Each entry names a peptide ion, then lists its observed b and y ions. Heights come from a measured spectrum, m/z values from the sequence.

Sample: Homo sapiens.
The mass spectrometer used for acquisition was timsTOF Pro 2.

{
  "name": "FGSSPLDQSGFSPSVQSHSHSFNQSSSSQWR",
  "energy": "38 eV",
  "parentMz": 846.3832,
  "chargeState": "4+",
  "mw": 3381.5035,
  "mz": [292.1292, 361.1983, 379.1612, 476.2140, 483.2254, 576.2889, 589.2980, 663.3209, 704.3250, 750.3529, 769.3425, 832.3835, 837.3849, 837.8720, 881.3880, 919.4156, 923.4238, 945.4173, 965.4435, 966.9398, 976.4371, 1038.4675, 1079.4865, 1086.9939, 1123.5055, 1130.5099, 1210.5375, 1232.5549, 1276.0709, 1317.0862],
  "ab": [364, 603, 834, 861, 814, 523, 450, 285, 271, 417, 510, 1000, 430, 563, 397, 629, 934, 742, 589, 60, 424, 868, 629, 497, 265, 649, 292, 537, 556, 305],
  "annotation": ["b3", "y2", "b4", "b5", "y8^2", "y4", "b6", "y5", "b7", "y6", "y13^2", "b8", "y7", "y14^2", "y15^2", "b9", "b18^2", "y16^2", "y8", "b19^2", "b10", "y18^2", "y9", "y19^2", "b11", "y20^2", "b12", "y22^2", "y23^2", "b25^2"]
}

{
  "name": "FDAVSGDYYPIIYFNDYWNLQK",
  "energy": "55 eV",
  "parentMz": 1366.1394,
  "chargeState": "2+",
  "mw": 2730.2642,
  "mz": [334.1397, 502.2984, 577.2617, 688.3777, 692.2886, 855.3519, 1018.4153, 1115.4680, 1228.5521, 1341.6361, 1390.6426],
  "ab": [674, 842, 1000, 453, 916, 526, 516, 463, 347, 905, 200],
  "annotation": ["b3", "y4", "b6", "y5", "b7", "b8", "b9", "b10", "b11", "b12", "y10"]
}

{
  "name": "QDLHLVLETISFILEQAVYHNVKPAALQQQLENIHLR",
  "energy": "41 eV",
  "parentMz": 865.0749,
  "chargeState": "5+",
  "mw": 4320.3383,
  "mz": [244.0928, 247.6215, 288.2030, 357.1768, 425.2619, 474.7611, 494.2358, 575.8200, 581.8270, 607.3198, 625.3430, 639.8493, 652.3889, 696.3913, 706.3882, 731.9099, 755.4192, 767.4285, 781.4315, 811.9612, 815.9548, 819.4723, 876.4825, 894.5156, 948.5149, 976.0304, 1022.5742, 1025.5646, 1049.5626, 1055.0874, 1150.6327, 1162.6466, 1175.6257, 1186.1533, 1221.6719, 1232.6472, 1396.7471, 1509.8312],
  "ab": [480, 45, 425, 480, 280, 330, 280, 415, 505, 380, 445, 430, 215, 405, 335, 495, 460, 410, 800, 385, 425, 275, 235, 410, 1000, 510, 440, 480, 595, 410, 260, 315, 240, 360, 440, 315, 305, 95],
  "annotation": ["b2", "b4^2", "y2", "b3", "y3", "b8^2", "b4", "y9^2", "b10^2", "b5", "b11^2", "y10^2", "y5", "y11^2", "b6", "y12^2", "b13^2", "y13^2", "y6", "b14^2", "y14^2", "b7", "b15^2", "y7", "b8", "b17^2", "y8", "b18^2", "b9", "y18^2", "y9", "b10", "b20^2", "y20^2", "y21^2", "b21^2", "b12", "b13"]
}

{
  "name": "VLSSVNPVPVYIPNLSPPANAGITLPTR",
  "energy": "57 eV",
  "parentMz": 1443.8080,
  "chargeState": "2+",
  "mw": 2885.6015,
  "mz": [373.2194, 796.4564, 992.5775, 1207.6793, 1268.7249],
  "ab": [465, 1000, 709, 558, 593],
  "annotation": ["y3", "b8", "b10", "y12", "b12"]
}

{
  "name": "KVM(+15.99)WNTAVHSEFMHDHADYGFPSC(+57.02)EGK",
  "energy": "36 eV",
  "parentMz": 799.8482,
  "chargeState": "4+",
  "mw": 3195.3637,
  "mz": [522.7264, 585.7899, 650.3112, 677.2923, 684.2879, 723.8453, 810.3308, 824.3607, 847.4131, 881.3822, 915.4085, 946.4815, 949.3853, 1013.9066, 1057.4226, 1125.9520, 1159.4724, 1175.4862, 1260.5466],
  "ab": [646, 651, 443, 448, 1000, 578, 531, 302, 500, 411, 578, 260, 135, 396, 464, 401, 448, 47, 588],
  "annotation": ["y9^2", "b10^2", "b11^2", "y6", "y12^2", "b12^2", "y14^2", "y7", "b7", "y8", "b15^2", "b8", "y16^2", "y17^2", "y18^2", "y19^2", "y10", "y20^2", "b21^2"]
}

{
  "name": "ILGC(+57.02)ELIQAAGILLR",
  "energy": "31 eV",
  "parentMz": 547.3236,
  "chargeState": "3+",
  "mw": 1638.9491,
  "mz": [571.3926, 573.2701, 642.4297, 686.3542, 799.4382, 841.5254, 954.6095, 1069.5710],
  "ab": [380, 453, 277, 701, 1000, 518, 664, 285],
  "annotation": ["y5", "b5", "y6", "b6", "b7", "y8", "y9", "b10"]
}